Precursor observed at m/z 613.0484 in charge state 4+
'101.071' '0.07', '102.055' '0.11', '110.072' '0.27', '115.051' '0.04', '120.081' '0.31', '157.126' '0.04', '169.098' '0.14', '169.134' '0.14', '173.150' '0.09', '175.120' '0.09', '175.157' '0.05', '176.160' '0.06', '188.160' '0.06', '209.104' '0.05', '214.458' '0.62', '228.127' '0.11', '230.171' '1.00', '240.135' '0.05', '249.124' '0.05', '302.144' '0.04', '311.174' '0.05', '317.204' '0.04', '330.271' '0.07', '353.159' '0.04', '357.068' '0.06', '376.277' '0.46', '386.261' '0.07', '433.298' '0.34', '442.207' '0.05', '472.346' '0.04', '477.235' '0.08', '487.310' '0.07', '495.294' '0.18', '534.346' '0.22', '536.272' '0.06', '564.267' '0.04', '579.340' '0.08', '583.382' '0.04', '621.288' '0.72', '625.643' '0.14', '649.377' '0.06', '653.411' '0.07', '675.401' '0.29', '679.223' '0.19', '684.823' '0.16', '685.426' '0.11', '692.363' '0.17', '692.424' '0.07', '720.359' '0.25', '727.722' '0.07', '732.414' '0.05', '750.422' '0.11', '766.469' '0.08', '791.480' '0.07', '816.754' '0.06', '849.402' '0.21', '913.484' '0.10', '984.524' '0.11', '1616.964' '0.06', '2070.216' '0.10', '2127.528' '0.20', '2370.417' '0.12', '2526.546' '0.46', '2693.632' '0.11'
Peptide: [TMT6plex]-SC[Carbamidomethyl]SGVEFSTSGHAYTDTGK[TMT6plex] - confident
Chemical formula: C98[13C]8H163N25[15N]2O37S | Bond coverage: 13 of 18 | Protein: Non-selective voltage-gated ion channel VDAC3 (VDAC3, Q9Y277) | Taxon: Homo sapiens | Observed mass: 2448.164 Da
Identified fragments: 102.055 (immonium E), 110.072 (immonium H), 120.081 (immonium F), 230.171 (intact tag), 317.204 (b1), 353.159 (int(SGHA)), 376.277 (y1), 433.298 (y2), 477.235 (b2), 534.346 (y3), 536.272 (a3), 564.267 (b3), 621.288 (b4), 649.377 (y4), 692.363 (a5), 720.359 (b5), 732.414 (y5-H2O), 750.422 (y5), 849.402 (b6), 913.484 (y6), 984.524 (y7)

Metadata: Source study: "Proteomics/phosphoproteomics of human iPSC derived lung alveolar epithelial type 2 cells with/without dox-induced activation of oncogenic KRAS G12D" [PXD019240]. Sample organism: Homo sapiens. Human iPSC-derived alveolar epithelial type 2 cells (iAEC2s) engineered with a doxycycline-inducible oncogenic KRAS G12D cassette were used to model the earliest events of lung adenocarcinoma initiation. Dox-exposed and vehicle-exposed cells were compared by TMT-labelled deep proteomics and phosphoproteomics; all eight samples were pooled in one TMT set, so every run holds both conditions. Conditions of this sample: strain: iPSC line with NKX2-1 GFP and SFTPC tdTomato reporters; material: iPSC-derived alveolar epithelial type 2 cells; genotype: doxycycline-inducible KRAS G12D in AAVS1; extract: whole proteome; tmt mix: doxycycline vs vehicle. Proteolytic enzyme: trypsin. The peptides were measured on Q Exactive HF-X. Fragment m/z values are singly charged equivalents where a charge could be assigned, and as recorded otherwise.